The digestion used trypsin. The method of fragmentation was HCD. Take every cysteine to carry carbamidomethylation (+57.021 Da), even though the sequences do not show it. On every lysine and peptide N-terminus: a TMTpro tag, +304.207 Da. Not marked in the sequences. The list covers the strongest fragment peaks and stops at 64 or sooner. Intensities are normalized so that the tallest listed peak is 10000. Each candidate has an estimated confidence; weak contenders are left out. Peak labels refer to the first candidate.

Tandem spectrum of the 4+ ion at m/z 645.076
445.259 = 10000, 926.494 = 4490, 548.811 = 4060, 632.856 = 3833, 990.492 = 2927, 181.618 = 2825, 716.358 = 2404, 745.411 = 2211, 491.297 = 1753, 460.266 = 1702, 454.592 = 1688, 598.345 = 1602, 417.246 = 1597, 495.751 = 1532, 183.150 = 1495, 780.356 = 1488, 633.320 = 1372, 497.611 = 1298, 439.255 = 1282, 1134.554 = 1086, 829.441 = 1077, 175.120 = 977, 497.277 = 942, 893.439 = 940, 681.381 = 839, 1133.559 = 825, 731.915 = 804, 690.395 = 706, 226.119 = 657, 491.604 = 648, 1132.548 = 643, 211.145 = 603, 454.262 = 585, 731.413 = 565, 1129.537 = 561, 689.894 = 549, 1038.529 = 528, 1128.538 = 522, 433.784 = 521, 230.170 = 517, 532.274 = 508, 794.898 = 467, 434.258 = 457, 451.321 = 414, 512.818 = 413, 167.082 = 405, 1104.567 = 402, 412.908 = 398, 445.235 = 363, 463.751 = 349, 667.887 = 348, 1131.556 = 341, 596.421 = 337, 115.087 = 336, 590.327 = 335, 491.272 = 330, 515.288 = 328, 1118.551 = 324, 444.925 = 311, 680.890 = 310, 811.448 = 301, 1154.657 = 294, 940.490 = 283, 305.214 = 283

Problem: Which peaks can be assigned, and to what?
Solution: 175.120 -> y1 +R, 417.246 -> y3 +LE, 532.274 -> y4 +D, 633.320 -> y5 +T, 780.356 -> y6 +M(ox), 893.439 -> y7 +L, 990.492 -> y8 +P, 495.751 -> y8 2+, 1118.551 -> y9 +Q, 434.258 -> b1 +E, 433.784 -> b2 2+ +K, 491.297 -> b3 2+ +D, 548.811 -> b4 2+ +D, 598.345 -> b5 2+ +V, 716.358 -> y6-CH4SO, 829.441 -> y7-CH4SO, 926.494 -> y8-CH4SO, 463.751 -> y8-CH4SO 2+, 632.856 -> b6-H3PO4 2+, 681.381 -> b7-H3PO4 2+, 745.411 -> b8-H3PO4 2+, 305.214 -> cleaved tag

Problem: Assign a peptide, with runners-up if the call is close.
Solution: EKDDVS(ph)PQPLM(ox)TDLER, firm, 99%

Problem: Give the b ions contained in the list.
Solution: b1, b2, b3, b4 and b5.

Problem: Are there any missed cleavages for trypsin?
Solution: Yes, 1; the enzyme did not cut after K2.

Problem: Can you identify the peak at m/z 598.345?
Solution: m/z 598.345 is labelled b5 2+, which refers to the first 5 residues (EKDDV), charge 2+.